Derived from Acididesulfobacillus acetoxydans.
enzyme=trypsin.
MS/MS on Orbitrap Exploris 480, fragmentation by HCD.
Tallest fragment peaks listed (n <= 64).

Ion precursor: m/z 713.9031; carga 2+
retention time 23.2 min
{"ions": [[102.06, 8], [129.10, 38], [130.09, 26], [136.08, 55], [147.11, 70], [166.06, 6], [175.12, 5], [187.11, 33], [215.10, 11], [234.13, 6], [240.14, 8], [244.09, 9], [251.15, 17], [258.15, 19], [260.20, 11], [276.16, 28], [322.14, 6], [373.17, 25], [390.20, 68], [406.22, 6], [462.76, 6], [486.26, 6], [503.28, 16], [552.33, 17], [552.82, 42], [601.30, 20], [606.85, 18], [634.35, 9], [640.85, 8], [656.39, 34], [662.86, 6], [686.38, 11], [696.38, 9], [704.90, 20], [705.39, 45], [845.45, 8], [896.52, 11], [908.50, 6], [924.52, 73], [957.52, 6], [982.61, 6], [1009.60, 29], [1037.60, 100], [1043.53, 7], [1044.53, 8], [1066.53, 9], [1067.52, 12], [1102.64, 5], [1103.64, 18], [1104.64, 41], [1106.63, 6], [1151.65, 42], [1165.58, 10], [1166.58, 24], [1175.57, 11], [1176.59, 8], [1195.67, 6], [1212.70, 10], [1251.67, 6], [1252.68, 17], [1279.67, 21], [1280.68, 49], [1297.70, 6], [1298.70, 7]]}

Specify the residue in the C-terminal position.
Lysine [K].

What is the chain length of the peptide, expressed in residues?
The peptide is 12 residues long.

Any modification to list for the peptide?
None to report.

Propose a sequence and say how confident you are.
DVTERLPLINEK (confidence 0.99)

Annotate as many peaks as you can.
102.06  imm. E
129.10  y1-H2O
130.09  y1-NH3
147.11  y1
187.11  a2
215.10  b2
244.09  int. NE
258.15  y2-H2O
276.16  y2
373.17  y3-NH3
390.20  y3
406.22  b7 2+
462.76  b8 2+
486.26  y4-NH3
503.28  y4
601.30  b5
606.85  y10 2+
640.85  b11 2+
656.39  y11 2+
704.90  precursor-H2O 2+
705.39  precursor-NH3 2+
896.52  a8
924.52  b8
982.61  y8
1009.60  a9
1037.60  b9
1151.65  b10
1195.67  y10-NH3
1212.70  y10
1280.68  b11

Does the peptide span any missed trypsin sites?
The number of missed sites is 1: after R5.